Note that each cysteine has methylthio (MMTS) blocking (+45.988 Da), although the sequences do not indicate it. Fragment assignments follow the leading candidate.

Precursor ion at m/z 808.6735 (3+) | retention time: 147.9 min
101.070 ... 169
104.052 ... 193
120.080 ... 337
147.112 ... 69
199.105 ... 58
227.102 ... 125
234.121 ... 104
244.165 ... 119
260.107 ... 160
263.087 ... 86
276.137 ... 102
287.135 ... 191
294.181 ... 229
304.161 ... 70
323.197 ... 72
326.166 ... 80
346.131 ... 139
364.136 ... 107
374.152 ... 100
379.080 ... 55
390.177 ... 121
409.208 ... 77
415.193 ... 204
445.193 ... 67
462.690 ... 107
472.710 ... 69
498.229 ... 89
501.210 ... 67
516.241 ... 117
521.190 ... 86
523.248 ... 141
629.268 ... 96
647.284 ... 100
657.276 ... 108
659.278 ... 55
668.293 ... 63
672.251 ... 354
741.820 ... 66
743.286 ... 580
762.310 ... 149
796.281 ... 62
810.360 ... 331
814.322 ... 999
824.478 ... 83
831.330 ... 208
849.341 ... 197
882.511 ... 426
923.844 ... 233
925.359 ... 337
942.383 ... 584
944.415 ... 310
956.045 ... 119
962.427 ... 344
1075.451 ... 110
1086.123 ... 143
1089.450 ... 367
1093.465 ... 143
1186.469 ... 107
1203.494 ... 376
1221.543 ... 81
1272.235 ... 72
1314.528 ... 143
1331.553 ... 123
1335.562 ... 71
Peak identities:
- 147.112: y_1
- 294.181: y_2
- 409.208: y_3
- 523.248: y_4
- 672.251: y_5
- 743.286: y_6
- 814.322: y_7
- 942.383: y_8
- 1089.450: y_9
- 1203.494: y_10
- 1331.553: y_11
- 287.135: b_3
- 415.193: b_4
- 516.241: b_5
- 647.284: b_6
- 762.310: b_7
- 849.341: b_8
- 962.427: b_9
- 1093.465: b_10
- 1335.562: b_12
- 925.359: y_8-NH3
- 462.690: y_8-H2O²⁺
- 1186.469: y_10-NH3
- 1314.528: y_11-NH3
- 657.276: y_11-H2O²⁺
- 498.229: b_5-H2O
- 629.268: b_6-H2O
- 831.330: b_8-H2O
- 944.415: b_9-H2O
- 1075.451: b_10-H2O
- 260.107: internal MQ
- 374.152: internal MQN
- 390.177: internal QNF
- 101.070: Imm-Q
- 104.052: Imm-M
- 120.080: Imm-F
Assignment: TGQQTMDSLMQNFQAACNDFK (0.99)
Theoretical neutral mass: 2423.0014 Da
Share of listed intensity explained: 72%
Backbone bonds with an ion: 18 of 20
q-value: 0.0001
Residues whose order the peaks leave open: T1-Q3

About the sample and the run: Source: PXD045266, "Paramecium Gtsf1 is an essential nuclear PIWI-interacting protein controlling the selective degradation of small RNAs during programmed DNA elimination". Source organism: Paramecium triaurelia. Experimental condition: strain: 51; material: whole cells; time: about 1.5 h before onset of autogamy; extract: anti-FLAG immunoprecipitation. Digested with trypsin. Spectra from LTQ Orbitrap Elite.